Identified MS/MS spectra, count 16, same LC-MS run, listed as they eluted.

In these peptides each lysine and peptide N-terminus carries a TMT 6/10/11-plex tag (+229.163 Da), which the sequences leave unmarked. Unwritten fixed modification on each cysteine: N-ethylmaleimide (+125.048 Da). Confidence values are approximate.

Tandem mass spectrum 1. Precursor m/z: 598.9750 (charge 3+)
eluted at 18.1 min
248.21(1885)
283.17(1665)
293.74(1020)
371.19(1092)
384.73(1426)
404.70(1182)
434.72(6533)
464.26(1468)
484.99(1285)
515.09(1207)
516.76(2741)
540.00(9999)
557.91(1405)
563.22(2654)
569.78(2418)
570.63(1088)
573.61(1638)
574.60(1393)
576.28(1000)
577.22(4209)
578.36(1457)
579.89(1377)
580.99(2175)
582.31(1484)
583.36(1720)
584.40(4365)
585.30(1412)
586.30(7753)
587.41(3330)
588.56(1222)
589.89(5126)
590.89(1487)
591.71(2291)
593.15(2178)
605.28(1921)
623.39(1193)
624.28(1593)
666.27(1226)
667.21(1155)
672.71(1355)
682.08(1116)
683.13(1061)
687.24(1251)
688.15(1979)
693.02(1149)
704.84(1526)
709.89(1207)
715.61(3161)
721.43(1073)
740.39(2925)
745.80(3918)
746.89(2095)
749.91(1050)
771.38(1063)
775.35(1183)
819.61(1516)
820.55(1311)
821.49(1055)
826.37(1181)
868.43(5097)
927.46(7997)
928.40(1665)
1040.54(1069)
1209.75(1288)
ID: APVTCTPGQPGQER
ID confidence: 0.90
Precursor error: +5.5 ppm; Bond coverage: 4 of 13; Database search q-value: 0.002; Neutral mass: 1793.903 Da; Order not shown by the fragments: A1-C5, G8-Q9, P10-R14
Assignments: 586.30 (y5) | 293.74 (y5²⁺) | 771.38 (y7) | 868.43 (y8) | 434.72 (y8²⁺) | 826.37 (b5) | 927.46 (b6) | 1209.75 (b9) | 605.28 (b9²⁺) | 593.15 (parent-H2O³⁺) | 587.41 (y5 13C) | 928.40 (b6 13C)

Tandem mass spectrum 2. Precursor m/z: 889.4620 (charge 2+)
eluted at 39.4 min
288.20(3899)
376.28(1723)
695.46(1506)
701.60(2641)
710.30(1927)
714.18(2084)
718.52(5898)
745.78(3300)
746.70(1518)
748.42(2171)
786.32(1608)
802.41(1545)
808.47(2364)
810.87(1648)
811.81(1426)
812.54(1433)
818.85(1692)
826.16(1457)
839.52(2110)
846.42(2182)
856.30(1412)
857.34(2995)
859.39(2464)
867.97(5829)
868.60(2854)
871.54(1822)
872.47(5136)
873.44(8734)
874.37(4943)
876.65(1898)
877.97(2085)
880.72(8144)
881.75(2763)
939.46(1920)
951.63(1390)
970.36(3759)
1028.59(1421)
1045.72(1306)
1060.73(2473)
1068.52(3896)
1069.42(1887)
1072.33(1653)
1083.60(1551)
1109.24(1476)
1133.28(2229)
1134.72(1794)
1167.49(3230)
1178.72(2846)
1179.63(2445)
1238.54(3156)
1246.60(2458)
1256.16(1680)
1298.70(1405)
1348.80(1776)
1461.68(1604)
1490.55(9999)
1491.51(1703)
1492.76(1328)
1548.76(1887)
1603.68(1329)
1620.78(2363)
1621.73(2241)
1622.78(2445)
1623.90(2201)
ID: SSQYLMEVAHDLR
ID confidence: 0.99
Precursor error: +3.5 ppm; Bond coverage: 10 of 12; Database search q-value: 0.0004; Neutral mass: 1776.909 Da; Order not shown by the fragments: S2-Q3, H10-D11
Assignments: 288.20 (y2) | 710.30 (y6) | 839.52 (y7) | 970.36 (y8) | 1083.60 (y9) | 1246.60 (y10) | 1461.68 (y12) | 808.47 (b5) | 939.46 (b6) | 1068.52 (b7) | 1167.49 (b8) | 1238.54 (b9) | 1490.55 (b11) | 745.78 (b11²⁺) | 1603.68 (b12) | 802.41 (b12²⁺) | 376.28 (a2) | 880.72 (parent-H2O²⁺) | 1069.42 (b7 13C) | 1491.51 (b11 13C)

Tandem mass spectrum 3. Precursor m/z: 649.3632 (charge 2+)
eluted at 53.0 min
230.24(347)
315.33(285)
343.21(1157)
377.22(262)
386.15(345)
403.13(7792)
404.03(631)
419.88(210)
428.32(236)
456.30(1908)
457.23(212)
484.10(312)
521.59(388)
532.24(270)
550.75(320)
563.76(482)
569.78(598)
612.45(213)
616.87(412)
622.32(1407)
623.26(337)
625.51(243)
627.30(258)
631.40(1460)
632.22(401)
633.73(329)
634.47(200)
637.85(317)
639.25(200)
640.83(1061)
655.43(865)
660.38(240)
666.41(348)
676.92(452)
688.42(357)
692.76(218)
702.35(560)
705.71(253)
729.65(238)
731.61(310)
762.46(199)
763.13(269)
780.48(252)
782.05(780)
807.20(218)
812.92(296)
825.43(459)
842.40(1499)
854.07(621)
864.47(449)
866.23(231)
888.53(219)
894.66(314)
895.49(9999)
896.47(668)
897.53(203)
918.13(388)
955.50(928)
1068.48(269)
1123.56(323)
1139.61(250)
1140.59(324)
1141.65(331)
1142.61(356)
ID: LLPLNDCR
ID confidence: 0.99
Precursor error: +4.3 ppm; Bond coverage: 6 of 7; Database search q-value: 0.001; Neutral mass: 1296.712 Da; Order not shown by the fragments: P3-L4
Assignments: 403.13 (y2) | 842.40 (y6) | 955.50 (y7) | 343.21 (b1) | 456.30 (b2) | 666.41 (b4) | 780.48 (b5) | 895.49 (b6) | 1123.56 (b7) | 386.15 (y2-NH3) | 762.46 (b5-H2O) | 315.33 (a1) | 428.32 (a2) | 404.03 (y2 13C) | 457.23 (b2 13C) | 896.47 (b6 13C)

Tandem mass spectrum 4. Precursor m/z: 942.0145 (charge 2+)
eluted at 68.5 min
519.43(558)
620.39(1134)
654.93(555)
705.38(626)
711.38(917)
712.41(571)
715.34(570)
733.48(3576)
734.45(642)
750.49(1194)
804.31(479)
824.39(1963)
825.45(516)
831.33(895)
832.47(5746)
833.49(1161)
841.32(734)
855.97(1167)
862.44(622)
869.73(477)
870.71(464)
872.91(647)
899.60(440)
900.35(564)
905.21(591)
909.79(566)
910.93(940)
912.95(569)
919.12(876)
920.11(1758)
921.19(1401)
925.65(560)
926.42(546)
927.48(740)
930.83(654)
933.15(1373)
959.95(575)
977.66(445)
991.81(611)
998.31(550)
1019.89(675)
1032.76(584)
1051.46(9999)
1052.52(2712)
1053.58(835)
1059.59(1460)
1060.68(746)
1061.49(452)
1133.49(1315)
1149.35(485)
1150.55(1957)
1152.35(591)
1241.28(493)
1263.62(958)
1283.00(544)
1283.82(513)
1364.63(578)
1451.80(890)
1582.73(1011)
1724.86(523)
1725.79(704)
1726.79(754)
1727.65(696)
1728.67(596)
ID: AMSTLVPQGGPVLCR
ID confidence: 0.99
Precursor error: +7.3 ppm; Bond coverage: 6 of 14; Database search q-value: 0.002; Neutral mass: 1882.014 Da; Order not shown by the fragments: P7-R15
Assignments: 1051.46 (y9) | 1150.55 (y10) | 1263.62 (y11) | 1364.63 (y12) | 1451.80 (y13) | 1582.73 (y14) | 519.43 (b3) | 620.39 (b4) | 733.48 (b5) | 832.47 (b6) | 1133.49 (y10-NH3) | 715.34 (b5-H2O) | 705.38 (a5) | 804.31 (a6) | 933.15 (parent-H2O²⁺) | 734.45 (b5 13C) | 833.49 (b6 13C) | 1052.52 (y9 13C)

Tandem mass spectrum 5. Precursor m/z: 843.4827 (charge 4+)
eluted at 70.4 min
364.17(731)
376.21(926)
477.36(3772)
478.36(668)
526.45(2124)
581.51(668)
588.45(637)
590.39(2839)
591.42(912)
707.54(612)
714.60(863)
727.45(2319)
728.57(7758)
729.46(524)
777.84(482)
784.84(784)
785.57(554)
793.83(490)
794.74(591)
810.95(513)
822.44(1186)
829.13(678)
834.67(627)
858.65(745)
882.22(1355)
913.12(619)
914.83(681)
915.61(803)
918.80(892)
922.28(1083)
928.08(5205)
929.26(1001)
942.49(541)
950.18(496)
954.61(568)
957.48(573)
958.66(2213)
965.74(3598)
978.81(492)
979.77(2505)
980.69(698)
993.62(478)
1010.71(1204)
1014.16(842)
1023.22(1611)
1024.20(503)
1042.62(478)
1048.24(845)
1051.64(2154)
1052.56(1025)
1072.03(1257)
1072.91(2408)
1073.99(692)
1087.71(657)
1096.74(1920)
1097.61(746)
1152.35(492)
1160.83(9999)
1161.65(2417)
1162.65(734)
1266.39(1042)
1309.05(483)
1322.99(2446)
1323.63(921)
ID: LSASPQEVGKPYLESFQPNLHITK
ID confidence: 0.99
Precursor error: +3.3 ppm; Bond coverage: 14 of 23; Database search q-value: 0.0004; Neutral mass: 3369.902 Da; Order not shown by the fragments: L1-S4, P5-E7, V8-K10, P11-Y12, L13-E14
Assignments: 376.21 (y1) | 477.36 (y2) | 590.39 (y3) | 727.45 (y4) | 954.61 (y6) | 1051.64 (y7) | 526.45 (y7²⁺) | 707.54 (y10²⁺) | 958.66 (y14²⁺) | 588.45 (b4) | 942.49 (b7) | 728.57 (b10²⁺) | 858.65 (b12²⁺) | 979.77 (b14²⁺) | 1023.22 (b15²⁺) | 1096.74 (b16²⁺) | 1160.83 (b17²⁺) | 1266.39 (b19²⁺) | 1322.99 (b20²⁺) | 928.08 (b21³⁺) | 965.74 (b22³⁺) | 822.44 (y5-H2O) | 1014.16 (b15-H2O²⁺) | 1087.71 (b16-H2O²⁺) | 478.36 (y2 13C) | 591.42 (y3 13C) | 1052.56 (y7 13C)

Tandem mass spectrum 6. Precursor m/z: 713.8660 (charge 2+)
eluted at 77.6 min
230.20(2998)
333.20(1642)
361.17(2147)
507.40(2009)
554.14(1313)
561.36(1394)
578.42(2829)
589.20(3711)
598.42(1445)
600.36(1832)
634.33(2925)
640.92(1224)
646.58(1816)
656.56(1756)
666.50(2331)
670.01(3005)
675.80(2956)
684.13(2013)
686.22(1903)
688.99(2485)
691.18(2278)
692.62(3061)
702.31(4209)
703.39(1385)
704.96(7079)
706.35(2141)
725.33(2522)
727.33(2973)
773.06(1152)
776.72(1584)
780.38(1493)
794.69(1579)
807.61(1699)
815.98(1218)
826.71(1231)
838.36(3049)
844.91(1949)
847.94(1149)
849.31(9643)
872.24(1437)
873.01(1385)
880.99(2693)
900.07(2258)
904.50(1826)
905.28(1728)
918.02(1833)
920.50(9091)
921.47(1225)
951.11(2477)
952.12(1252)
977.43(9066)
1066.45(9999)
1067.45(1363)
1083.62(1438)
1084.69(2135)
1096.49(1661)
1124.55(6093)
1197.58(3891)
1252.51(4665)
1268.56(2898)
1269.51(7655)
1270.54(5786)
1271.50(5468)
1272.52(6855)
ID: MCLFAGFQR
ID confidence: 0.99
Precursor error: +5.2 ppm; Bond coverage: 8 of 8; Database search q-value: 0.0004; Neutral mass: 1425.717 Da; Order not shown by the fragments: none
Assignments: 725.33 (y6) | 838.36 (y7) | 1066.45 (y8) | 361.17 (b1) | 589.20 (b2) | 702.31 (b3) | 849.31 (b4) | 920.50 (b5) | 977.43 (b6) | 1124.55 (b7) | 1252.51 (b8) | 333.20 (a1) | 1096.49 (a7) | 704.96 (parent-H2O²⁺) | 703.39 (b3 13C) | 921.47 (b5 13C) | 1067.45 (y8 13C)

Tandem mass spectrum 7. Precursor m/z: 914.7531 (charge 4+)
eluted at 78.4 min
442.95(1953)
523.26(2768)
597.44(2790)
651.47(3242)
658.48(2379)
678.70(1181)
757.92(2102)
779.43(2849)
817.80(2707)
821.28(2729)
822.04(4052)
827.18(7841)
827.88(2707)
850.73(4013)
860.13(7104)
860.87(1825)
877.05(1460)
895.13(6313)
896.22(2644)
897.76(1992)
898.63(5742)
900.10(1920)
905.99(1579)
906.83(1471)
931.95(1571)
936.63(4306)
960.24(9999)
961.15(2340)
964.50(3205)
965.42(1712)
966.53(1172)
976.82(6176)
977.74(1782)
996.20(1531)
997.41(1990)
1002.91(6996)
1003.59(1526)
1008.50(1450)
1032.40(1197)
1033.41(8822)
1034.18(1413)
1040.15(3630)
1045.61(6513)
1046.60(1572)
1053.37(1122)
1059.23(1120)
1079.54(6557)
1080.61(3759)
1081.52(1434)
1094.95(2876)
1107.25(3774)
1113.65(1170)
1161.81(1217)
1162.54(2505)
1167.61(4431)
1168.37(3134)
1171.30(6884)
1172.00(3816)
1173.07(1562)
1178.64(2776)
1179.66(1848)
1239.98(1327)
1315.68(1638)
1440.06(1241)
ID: ALKLPSTGEGTQFYLFEHVDNAQQFK
ID confidence: 0.99
Precursor error: +4.9 ppm; Bond coverage: 13 of 25; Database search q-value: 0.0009; Neutral mass: 3654.983 Da; Order not shown by the fragments: A1-L4, P5-T11, F16-E17, N21-A22, F25-K26
Assignments: 523.26 (y2) | 651.47 (y3) | 779.43 (y4) | 964.50 (y6) | 1079.54 (y7) | 1178.64 (y8) | 1315.68 (y9) | 658.48 (y9²⁺) | 1008.50 (y14²⁺) | 442.95 (b4²⁺) | 757.92 (b11²⁺) | 895.13 (b13²⁺) | 976.82 (b14²⁺) | 1033.41 (b15²⁺) | 1171.30 (b17²⁺) | 1239.98 (b18²⁺) | 860.13 (b19³⁺) | 965.42 (y6 13C) | 1080.61 (y7 13C) | 1179.66 (y8 13C)

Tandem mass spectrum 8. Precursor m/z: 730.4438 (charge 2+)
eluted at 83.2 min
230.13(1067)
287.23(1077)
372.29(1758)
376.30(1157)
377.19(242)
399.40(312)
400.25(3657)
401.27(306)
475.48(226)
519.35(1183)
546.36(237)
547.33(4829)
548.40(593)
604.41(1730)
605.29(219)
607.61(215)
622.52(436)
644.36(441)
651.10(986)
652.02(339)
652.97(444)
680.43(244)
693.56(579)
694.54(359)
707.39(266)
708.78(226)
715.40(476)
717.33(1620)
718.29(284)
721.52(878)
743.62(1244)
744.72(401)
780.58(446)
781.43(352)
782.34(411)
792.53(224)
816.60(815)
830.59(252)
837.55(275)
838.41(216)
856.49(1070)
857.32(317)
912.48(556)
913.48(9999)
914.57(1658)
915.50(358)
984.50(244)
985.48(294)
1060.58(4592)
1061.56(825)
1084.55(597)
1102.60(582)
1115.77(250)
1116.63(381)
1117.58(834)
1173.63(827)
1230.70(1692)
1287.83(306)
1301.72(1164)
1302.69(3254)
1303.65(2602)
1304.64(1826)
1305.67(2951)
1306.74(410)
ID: GIFPVLCK
ID confidence: 0.99
Precursor error: +3.8 ppm; Bond coverage: 7 of 7; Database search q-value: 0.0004; Neutral mass: 1458.873 Da; Order not shown by the fragments: none
Assignments: 376.30 (y1) | 604.41 (y2) | 717.33 (y3) | 816.60 (y4) | 913.48 (y5) | 1060.58 (y6) | 1173.63 (y7) | 287.23 (b1) | 400.25 (b2) | 547.33 (b3) | 644.36 (b4) | 743.62 (b5) | 856.49 (b6) | 1084.55 (b7) | 372.29 (a2) | 519.35 (a3) | 715.40 (a5) | 721.52 (parent-H2O²⁺) | 377.19 (y1 13C) | 401.27 (b2 13C) | 548.40 (b3 13C) | 605.29 (y2 13C) | 718.29 (y3 13C) | 744.72 (b5 13C) | 857.32 (b6 13C) | 914.57 (y5 13C) | 1061.56 (y6 13C)

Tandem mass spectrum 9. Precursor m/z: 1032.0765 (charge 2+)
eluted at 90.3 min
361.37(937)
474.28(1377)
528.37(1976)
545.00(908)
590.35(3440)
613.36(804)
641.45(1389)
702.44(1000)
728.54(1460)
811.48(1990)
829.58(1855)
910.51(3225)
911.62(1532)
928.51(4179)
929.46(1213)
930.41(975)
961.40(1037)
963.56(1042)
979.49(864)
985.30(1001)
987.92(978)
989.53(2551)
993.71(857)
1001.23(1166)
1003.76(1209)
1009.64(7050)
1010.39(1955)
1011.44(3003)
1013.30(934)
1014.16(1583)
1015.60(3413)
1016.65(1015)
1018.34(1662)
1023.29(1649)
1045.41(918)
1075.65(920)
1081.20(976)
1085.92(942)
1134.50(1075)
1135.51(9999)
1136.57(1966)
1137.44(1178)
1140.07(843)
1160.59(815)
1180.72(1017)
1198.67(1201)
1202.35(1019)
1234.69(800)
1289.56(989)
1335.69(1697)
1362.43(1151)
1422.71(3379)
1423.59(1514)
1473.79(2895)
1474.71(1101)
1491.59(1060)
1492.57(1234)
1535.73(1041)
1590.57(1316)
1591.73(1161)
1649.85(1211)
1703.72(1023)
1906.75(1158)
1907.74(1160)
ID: AINLSTVPFSVDLQSSR
ID confidence: 0.90
Precursor error: +6.0 ppm; Bond coverage: 7 of 16; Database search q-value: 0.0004; Neutral mass: 2062.138 Da; Order not shown by the fragments: A1-I2, P8-D12, L13-R17
Assignments: 590.35 (y5) | 1135.51 (y10) | 1234.69 (y11) | 1335.69 (y12) | 1422.71 (y13) | 1535.73 (y14) | 1649.85 (y15) | 528.37 (b3) | 641.45 (b4) | 728.54 (b5) | 829.58 (b6) | 928.51 (b7) | 1473.79 (b12) | 811.48 (b6-H2O) | 910.51 (b7-H2O) | 613.36 (a4) | 1023.29 (parent-H2O²⁺) | 929.46 (b7 13C) | 1136.57 (y10 13C) | 1423.59 (y13 13C) | 1474.71 (b12 13C)

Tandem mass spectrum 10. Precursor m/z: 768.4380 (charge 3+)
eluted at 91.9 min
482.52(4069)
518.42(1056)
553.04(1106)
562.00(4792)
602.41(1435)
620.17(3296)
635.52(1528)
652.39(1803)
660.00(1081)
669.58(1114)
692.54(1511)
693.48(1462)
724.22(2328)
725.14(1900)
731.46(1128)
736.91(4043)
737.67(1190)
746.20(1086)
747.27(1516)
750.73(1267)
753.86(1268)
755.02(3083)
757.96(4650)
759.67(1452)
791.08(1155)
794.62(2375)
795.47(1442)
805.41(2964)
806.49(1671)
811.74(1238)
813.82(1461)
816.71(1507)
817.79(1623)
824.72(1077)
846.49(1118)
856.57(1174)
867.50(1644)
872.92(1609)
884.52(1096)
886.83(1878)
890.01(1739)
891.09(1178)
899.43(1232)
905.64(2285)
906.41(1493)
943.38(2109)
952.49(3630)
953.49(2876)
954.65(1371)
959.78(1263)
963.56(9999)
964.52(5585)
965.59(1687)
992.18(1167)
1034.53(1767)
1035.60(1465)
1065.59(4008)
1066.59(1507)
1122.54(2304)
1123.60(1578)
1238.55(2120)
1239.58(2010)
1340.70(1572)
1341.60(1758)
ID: FLNSGGFIGFAPTIHQIVR
ID confidence: 0.90
Precursor error: +5.8 ppm; Bond coverage: 7 of 18; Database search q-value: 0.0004; Neutral mass: 2302.292 Da; Order not shown by the fragments: F1-G6, P12-I14, H15-R19
Assignments: 652.39 (y5) | 963.56 (y8) | 482.52 (y8²⁺) | 1034.53 (y9) | 620.17 (y11²⁺) | 805.41 (b6) | 952.49 (b7) | 1065.59 (b8) | 1122.54 (b9) | 562.00 (b9²⁺) | 635.52 (b10²⁺) | 1340.70 (b11) | 806.49 (b6 13C) | 964.52 (y8 13C) | 1035.60 (y9 13C) | 1066.59 (b8 13C) | 1123.60 (b9 13C)

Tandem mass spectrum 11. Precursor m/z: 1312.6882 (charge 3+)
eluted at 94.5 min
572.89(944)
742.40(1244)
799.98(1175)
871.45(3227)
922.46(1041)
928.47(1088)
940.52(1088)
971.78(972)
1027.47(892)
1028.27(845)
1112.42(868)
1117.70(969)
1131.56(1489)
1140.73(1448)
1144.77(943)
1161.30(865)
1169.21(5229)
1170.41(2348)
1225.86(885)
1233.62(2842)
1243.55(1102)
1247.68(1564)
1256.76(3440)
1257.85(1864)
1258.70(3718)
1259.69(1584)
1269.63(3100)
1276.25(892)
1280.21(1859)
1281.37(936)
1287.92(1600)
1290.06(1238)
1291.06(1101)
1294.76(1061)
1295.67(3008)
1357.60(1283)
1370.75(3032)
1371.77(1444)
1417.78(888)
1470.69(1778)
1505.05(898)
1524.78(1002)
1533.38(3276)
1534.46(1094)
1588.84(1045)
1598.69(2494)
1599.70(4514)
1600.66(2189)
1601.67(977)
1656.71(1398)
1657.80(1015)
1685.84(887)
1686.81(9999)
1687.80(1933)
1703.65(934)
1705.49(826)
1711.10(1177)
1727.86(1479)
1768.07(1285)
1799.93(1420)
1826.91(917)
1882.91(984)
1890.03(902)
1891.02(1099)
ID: GDINIEGPSMNIEGPELNVECPEGSLKGPK
ID confidence: 0.99
Precursor error: +4.1 ppm; Bond coverage: 17 of 29; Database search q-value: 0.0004; Neutral mass: 3935.043 Da; Order not shown by the fragments: G1-D2, I3-I5, P8-S9, P15-E16, L17-N18, P22-E23, G24-K27, G28-K30
Assignments: 1144.77 (y7) | 572.89 (y7²⁺) | 1370.75 (y9) | 1598.69 (y10) | 799.98 (y10²⁺) | 1727.86 (y11) | 1826.91 (y12) | 1027.47 (y14²⁺) | 1140.73 (y16²⁺) | 1169.21 (y17²⁺) | 1233.62 (y18²⁺) | 1290.06 (y19²⁺) | 1505.05 (y23²⁺) | 1533.38 (y24²⁺) | 1768.07 (y28²⁺) | 742.40 (b5) | 871.45 (b6) | 928.47 (b7) | 1112.42 (b9) | 1243.55 (b10) | 1357.60 (b11) | 1470.69 (b12) | 1599.70 (b13) | 1656.71 (b14) | 1882.91 (b16) | 1703.65 (b27²⁺) | 1131.56 (y16-H2O²⁺) | 1588.84 (y25-H2O²⁺) | 1371.77 (y9 13C) | 1600.66 (b13 13C) | 1657.80 (b14 13C)

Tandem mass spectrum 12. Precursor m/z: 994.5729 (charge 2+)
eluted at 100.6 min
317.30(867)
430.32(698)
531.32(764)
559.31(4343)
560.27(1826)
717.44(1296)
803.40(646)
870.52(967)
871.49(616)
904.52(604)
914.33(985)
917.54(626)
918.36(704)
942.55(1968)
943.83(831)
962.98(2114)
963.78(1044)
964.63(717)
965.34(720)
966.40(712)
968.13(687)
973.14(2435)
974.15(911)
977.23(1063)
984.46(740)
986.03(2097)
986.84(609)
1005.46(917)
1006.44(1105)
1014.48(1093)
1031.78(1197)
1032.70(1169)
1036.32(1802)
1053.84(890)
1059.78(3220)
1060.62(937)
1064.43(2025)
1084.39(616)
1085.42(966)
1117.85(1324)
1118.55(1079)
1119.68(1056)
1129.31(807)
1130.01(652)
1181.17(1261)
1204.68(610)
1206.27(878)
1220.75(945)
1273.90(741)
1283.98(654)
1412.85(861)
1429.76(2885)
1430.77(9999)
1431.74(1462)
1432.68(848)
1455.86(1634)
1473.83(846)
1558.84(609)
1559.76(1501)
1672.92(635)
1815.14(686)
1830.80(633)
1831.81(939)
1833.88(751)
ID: SLEPLTLTTSSLPLMR
ID confidence: 0.90
Precursor error: +4.3 ppm; Bond coverage: 7 of 15; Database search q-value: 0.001; Neutral mass: 1987.131 Da; Order not shown by the fragments: P4-T6, S10-R16
Assignments: 803.40 (y7) | 904.52 (y8) | 1005.46 (y9) | 1118.55 (y10) | 1429.76 (y13) | 1558.84 (y14) | 317.30 (b1) | 430.32 (b2) | 559.31 (b3) | 870.52 (b6) | 1084.39 (b8) | 1412.85 (y13-NH3) | 531.32 (a3) | 560.27 (b3 13C) | 871.49 (b6 13C)

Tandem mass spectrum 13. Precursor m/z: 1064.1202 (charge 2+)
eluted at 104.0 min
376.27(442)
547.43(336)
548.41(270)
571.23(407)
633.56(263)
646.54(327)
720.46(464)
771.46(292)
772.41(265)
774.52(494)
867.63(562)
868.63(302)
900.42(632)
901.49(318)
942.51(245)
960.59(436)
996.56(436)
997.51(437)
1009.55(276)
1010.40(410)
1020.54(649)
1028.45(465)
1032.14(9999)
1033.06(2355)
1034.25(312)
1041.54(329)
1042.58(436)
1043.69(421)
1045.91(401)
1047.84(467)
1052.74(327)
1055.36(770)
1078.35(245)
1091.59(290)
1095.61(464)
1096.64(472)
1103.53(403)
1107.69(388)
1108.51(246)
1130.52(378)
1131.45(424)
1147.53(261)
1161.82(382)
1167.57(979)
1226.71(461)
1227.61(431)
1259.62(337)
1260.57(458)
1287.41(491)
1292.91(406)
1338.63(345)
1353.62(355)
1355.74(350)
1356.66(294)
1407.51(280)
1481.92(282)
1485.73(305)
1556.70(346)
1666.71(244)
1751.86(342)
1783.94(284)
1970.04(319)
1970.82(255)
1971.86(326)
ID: GIFVQSVM[Oxidation]PYLVATK
ID confidence: 0.90
Precursor error: +2.0 ppm; Bond coverage: 6 of 14; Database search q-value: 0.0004; Neutral mass: 2126.226 Da; Order not shown by the fragments: G1-F3, S6-V7, P9-T14
Assignments: 376.27 (y1) | 1020.54 (y7) | 1167.57 (y8) | 1353.62 (y10) | 1481.92 (y11) | 547.43 (b3) | 646.54 (b4) | 774.52 (b5) | 960.59 (b7) | 1107.69 (b8) | 1751.86 (b14) | 942.51 (b7-H2O) | 1108.51 (b8 13C)

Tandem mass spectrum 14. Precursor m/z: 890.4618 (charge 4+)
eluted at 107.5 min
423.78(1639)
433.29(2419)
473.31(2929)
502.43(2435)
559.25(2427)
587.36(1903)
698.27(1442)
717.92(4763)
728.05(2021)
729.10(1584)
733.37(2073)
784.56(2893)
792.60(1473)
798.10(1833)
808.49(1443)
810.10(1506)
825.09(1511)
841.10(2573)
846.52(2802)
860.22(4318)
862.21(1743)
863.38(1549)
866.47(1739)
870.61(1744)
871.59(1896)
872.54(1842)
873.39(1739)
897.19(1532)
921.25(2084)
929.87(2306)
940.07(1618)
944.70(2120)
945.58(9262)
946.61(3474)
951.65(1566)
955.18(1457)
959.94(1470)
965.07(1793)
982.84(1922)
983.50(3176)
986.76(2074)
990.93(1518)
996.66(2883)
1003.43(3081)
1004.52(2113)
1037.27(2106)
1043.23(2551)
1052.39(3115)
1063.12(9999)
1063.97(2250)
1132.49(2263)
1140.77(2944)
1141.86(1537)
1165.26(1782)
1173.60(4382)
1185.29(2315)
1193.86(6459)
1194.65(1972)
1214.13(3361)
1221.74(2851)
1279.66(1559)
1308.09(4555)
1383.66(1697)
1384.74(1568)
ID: EFVQLVCPDAGQQAGQVGFLNPNGSSQGK
ID confidence: 0.90
Precursor error: +5.7 ppm; Bond coverage: 11 of 28; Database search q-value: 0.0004; Neutral mass: 3557.818 Da; Order not shown by the fragments: E1-Q4, P8-A10, G11-A14, G15-V17, G18-F19, P22-Q27, G28-K29
Assignments: 433.29 (y2) | 1003.43 (y8) | 502.43 (y8²⁺) | 559.25 (y9²⁺) | 717.92 (y12²⁺) | 860.22 (y15²⁺) | 1052.39 (y19²⁺) | 1193.86 (y22²⁺) | 1308.09 (y23²⁺) | 733.37 (b4) | 846.52 (b5) | 945.58 (b6) | 1173.60 (b7) | 921.25 (b14²⁺) | 1063.12 (b17²⁺) | 1165.26 (b19²⁺) | 1221.74 (b20²⁺) | 946.61 (b6 13C) | 1004.52 (y8 13C)

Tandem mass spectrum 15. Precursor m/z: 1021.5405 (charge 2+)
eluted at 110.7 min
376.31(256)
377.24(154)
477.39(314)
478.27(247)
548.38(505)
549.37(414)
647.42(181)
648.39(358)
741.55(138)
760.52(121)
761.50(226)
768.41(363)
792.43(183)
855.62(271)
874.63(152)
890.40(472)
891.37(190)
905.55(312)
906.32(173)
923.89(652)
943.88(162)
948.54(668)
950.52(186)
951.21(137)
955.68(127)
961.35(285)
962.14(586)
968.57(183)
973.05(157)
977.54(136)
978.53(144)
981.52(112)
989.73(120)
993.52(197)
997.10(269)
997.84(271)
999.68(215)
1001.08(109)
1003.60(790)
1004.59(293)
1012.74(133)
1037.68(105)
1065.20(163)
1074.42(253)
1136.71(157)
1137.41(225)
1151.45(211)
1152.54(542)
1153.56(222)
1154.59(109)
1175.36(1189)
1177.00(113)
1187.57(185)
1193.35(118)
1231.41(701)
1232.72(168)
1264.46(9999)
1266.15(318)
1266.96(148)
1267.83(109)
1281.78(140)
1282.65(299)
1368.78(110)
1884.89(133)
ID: SCETDALINFFAK
ID confidence: 0.90
Precursor error: +3.3 ppm; Bond coverage: 5 of 12; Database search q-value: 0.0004; Neutral mass: 2041.066 Da; Order not shown by the fragments: S1-D5, N9-A12
Assignments: 376.31 (y1) | 855.62 (y5) | 1152.54 (y8) | 890.40 (b5) | 961.35 (b6) | 1074.42 (b7) | 891.37 (b5 13C) | 1153.56 (y8 13C)

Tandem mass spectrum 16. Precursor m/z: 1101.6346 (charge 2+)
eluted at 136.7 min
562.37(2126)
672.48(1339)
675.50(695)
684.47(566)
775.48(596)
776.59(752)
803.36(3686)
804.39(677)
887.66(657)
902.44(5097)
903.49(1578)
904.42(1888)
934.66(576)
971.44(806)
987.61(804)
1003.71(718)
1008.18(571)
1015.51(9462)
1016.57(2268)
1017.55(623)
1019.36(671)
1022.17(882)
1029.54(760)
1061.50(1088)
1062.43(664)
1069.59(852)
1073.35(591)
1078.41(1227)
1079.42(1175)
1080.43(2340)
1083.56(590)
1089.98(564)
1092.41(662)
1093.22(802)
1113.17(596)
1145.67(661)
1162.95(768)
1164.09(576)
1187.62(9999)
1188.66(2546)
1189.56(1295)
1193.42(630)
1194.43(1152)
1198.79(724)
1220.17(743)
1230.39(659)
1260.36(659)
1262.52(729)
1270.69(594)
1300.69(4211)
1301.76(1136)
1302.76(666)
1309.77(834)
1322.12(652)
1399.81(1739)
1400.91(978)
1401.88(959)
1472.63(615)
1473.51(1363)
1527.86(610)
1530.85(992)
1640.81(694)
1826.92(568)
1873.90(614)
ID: TCLMVLPSVQTIWK
ID confidence: 0.99
Precursor error: +8.6 ppm; Bond coverage: 10 of 13; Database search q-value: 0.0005; Neutral mass: 2201.255 Da; Order not shown by the fragments: T1-L3, P7-S8
Assignments: 562.37 (y2) | 675.50 (y3) | 776.59 (y4) | 904.42 (y5) | 1003.71 (y6) | 1187.62 (y8) | 1300.69 (y9) | 1399.81 (y10) | 1530.85 (y11) | 672.48 (b3) | 803.36 (b4) | 902.44 (b5) | 1015.51 (b6) | 1527.86 (b11) | 1640.81 (b12) | 1826.92 (b13) | 775.48 (a4) | 987.61 (a6) | 1270.69 (a9) | 804.39 (b4 13C) | 903.49 (b5 13C) | 1016.57 (b6 13C) | 1188.66 (y8 13C) | 1301.76 (y9 13C) | 1400.91 (y10 13C)

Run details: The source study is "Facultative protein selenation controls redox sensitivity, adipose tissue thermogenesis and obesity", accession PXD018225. The sample under study is from Mus musculus. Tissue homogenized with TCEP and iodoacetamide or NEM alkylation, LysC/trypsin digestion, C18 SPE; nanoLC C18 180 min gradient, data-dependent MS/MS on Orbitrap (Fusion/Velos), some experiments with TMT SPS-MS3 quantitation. The proteins were cleaved with trypsin. Fragmentation was carried out by CID, with LTQ Orbitrap Velos as the instrument. Fragment masses are of low resolution, good to about 0.5 m/z.